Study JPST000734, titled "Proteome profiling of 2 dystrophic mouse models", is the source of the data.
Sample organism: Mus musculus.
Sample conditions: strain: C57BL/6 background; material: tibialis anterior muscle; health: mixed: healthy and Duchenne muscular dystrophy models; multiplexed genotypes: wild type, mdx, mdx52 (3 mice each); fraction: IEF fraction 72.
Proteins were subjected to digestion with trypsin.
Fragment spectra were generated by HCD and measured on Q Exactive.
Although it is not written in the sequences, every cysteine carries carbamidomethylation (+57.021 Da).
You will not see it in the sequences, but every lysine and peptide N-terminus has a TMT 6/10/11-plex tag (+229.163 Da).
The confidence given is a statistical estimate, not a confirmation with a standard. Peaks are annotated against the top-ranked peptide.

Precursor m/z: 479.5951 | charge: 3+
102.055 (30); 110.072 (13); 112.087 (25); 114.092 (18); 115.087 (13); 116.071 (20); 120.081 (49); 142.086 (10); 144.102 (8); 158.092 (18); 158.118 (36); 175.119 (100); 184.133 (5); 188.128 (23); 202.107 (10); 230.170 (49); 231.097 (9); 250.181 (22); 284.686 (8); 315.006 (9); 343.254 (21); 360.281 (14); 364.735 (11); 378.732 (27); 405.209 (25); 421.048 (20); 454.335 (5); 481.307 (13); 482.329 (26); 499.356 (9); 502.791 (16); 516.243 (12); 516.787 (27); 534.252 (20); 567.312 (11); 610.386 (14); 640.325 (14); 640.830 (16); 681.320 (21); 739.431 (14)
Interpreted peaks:
m/z 175.119: y(1) +R
m/z 405.209: y(3) +TE
m/z 534.252: y(4) +E
m/z 681.320: y(5) +F
m/z 343.254: b(1) +L
m/z 499.356: b(2) +R
m/z 250.181: b(2)++
m/z 378.732: b(4)++ +QE
m/z 516.787: b(6)++ +FE
m/z 567.312: b(7)++ +T
m/z 158.092: y(1)-NH3
m/z 516.243: y(4)-H2O
m/z 482.329: b(2)-NH3
m/z 610.386: b(3)-NH3
m/z 739.431: b(4)-NH3
m/z 231.097: ET internal
m/z 102.055: E immonium
m/z 112.087: R-NH3 immonium
m/z 120.081: F immonium
m/z 230.170: whole tag
Proposed sequence: LRQEFETER (confidence 99%)
Modifications: only the fixed ones | Precursor error: +0.9 ppm | Intensity explained: 65% | Backbone bonds with an ion: 7 of 8 | Species: Mus musculus | Neutral mass: 1435.763 Da | Residues whose order the peaks leave open: Q3-E4